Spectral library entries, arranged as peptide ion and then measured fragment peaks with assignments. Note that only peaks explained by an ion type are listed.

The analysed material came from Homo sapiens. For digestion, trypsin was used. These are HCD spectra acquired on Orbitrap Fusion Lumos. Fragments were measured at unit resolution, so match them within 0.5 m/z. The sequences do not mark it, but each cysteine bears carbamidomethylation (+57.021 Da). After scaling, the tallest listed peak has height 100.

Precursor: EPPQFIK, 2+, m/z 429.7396
102.01 12 a1
120.11 22 immonium F
129.11 22 y1-H2O
130.08 30 y1-NH3
147.10 54 y1
209.10 100 b2-H2O
227.12 11 b2
260.21 30 y2
407.28 42 y3
408.32 11 y3 M+1
434.20 10 b4-H2O
518.35 20 y4-NH3
535.38 19 y4
632.40 100 y5
633.36 41 y5 M+1
Estimated probability: 0.99

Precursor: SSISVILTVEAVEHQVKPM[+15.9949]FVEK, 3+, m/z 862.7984
175.20 37 b2
270.25 45 b3-H2O
276.25 31 y2
288.30 31 b3
357.23 71 b4-H2O
375.27 35 y3 or b4
456.29 41 b5-H2O
766.53 52 y6
767.49 26 y6 M+1
779.73 23 y13(2+)
893.78 30 y15(2+)
894.55 32 y7
944.20 58 y16(2+)
993.52 30 y8
1000.80 99 y17(2+)
1057.37 100 y18(2+)
1106.86 37 y19(2+) or b20(2+)
1150.39 61 y20(2+)
Estimated probability: 0.99

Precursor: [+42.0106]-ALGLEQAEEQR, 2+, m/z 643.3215
175.17 9 y1
227.19 32 b2
284.20 100 b3
303.22 17 y2
397.34 20 b4
398.28 4 b4 M+1
432.32 17 y3
445.45 4 y7(2+)
526.30 5 b5
543.35 5 y4-H2O
561.30 26 y4
562.36 5 y4 M+1
615.40 4 y5-NH3
632.35 37 y5
633.35 9 y5 M+1
725.38 5 b7
742.44 7 y6-H2O
743.36 11 y6-NH3
760.44 44 y6
761.41 12 y6 M+1
854.42 5 b8
871.46 9 y7-H2O
889.44 71 y7
890.45 26 y7 M+1
1002.54 14 y8
1003.55 6 y8 M+1
1059.57 35 y9
1060.58 16 y9 M+1
Estimated probability: 0.99